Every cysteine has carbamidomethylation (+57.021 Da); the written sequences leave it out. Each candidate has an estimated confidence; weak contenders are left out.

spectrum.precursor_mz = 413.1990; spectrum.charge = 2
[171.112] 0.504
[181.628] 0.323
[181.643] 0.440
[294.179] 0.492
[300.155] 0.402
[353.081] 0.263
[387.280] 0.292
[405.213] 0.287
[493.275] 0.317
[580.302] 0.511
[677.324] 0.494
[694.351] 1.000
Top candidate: MNSAQFK (almost certain)
Modified residues: none
Molecular formula: C35H56N10O11S
Calculated mass: 824.3851 Da
Error: -2.0 ppm
Cleavages seen: 4 of 6
Protein match: MAP-homologous protein 1 (MHP1, P43638)
Residues: 817-823
Taxon: Saccharomyces cerevisiae
Measured neutral mass: 824.383 Da
Order not shown by the fragments: A4-Q5, F6-K7
Annotated peaks:
m/z 294.179: y2
m/z 405.213: y3-17
m/z 493.275: y4
m/z 580.302: y5
m/z 677.324: y6-17
m/z 694.351: y6

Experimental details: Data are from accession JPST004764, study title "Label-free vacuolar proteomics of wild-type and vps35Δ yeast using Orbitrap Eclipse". The biological material was derived from Saccharomyces cerevisiae. Recorded for this sample: strain: BY4741; material: isolated vacuoles; genotype: vps35 deletion; time: stationary phase. The protease used was trypsin. Precursors were fragmented using HCD; instrument: Orbitrap Eclipse.